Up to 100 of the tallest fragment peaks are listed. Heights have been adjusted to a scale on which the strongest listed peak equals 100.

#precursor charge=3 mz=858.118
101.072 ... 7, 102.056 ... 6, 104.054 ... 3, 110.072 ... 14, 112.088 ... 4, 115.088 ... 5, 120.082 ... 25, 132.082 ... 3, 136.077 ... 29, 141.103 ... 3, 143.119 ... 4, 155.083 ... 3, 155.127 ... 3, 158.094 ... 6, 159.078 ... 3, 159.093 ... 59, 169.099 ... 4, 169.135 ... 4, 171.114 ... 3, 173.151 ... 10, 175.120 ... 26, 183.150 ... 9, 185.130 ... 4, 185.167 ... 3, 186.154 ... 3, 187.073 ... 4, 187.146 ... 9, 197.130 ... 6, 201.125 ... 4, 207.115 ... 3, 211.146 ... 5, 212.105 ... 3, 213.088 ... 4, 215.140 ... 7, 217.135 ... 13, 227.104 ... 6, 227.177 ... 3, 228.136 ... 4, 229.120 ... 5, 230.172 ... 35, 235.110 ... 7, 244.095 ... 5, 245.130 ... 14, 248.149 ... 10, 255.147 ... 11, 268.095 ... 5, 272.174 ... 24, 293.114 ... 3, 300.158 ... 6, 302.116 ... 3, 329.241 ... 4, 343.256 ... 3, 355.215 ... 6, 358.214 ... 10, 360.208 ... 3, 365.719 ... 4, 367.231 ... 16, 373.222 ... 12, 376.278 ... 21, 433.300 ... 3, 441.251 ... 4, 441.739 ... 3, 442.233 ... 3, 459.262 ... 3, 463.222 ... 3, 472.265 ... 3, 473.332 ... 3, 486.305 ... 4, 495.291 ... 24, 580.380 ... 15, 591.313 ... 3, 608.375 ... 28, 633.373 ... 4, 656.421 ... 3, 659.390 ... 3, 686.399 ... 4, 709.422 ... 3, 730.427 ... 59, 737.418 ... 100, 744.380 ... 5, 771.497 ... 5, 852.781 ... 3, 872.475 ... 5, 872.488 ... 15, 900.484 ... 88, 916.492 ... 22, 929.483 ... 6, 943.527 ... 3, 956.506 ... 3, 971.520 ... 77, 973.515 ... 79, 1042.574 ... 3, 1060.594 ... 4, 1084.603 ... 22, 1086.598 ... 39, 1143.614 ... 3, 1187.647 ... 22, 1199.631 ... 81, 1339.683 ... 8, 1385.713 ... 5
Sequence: [TMT6plex]-HQLEYALDWTLGGEPFLTPR, confident, 99%
Modifications: a TMT 6/10/11-plex tag on the N-terminus
Chemical formula: C117[13C]4H179N28[15N]O33
Calculated mass: 2571.3325 Da
Backbone bonds with an ion: 18 of 19
Species: Cupriavidus necator
Assignments:
imm(Q): 101.07
imm(E): 102.06
imm(H): 110.07
imm(R-NH3): 112.09
imm(F): 120.08
imm(Y): 136.08
internal LG-CO: 143.12
y1-NH3: 158.09
internal GE-CO: 159.08
imm(W): 159.09
internal LG: 171.11
y1: 175.12
internal AL: 185.13
internal GE: 187.07
internal TL-CO: 187.15
internal TL-H2O: 197.13
internal LD-CO: 201.13
internal YA-CO: 207.12
internal TL: 215.14
internal PF-CO: 217.14
internal EP: 227.10
internal LGG: 228.14
internal LD: 229.12
tag ion: 230.17
internal YA: 235.11
internal GGE: 244.10
internal PF: 245.13
b2²⁺: 248.15
y2-NH3: 255.15
y2: 272.17
internal EY: 293.11
internal ALD: 300.16
internal DW: 302.12
internal PFL: 358.21
b4-H2O²⁺: 360.21
y6²⁺: 365.72
b1: 367.23
y3: 373.22
b5-H2O²⁺: 441.74
b5-NH3²⁺: 442.23
internal PFLT: 459.26
internal YALD: 463.22
y4: 486.31
b2: 495.29
a3: 580.38
b8-H2O²⁺: 591.31
b3: 608.38
y5: 633.37
a4: 709.42
y6: 730.43
b4: 737.42
a5: 872.49
b5: 900.48
y8: 916.49
a6: 943.53
b6: 971.52
y9: 973.52
b7: 1084.60
y10: 1086.60
y11: 1187.65
b8: 1199.63
b9: 1385.71

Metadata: The biological source of the sample is Cupriavidus necator H16. Protease: trypsin. Instrument: Q Exactive. The peak lists were processed by MaxQuant, which moves fragments of known charge to their 1+ m/z.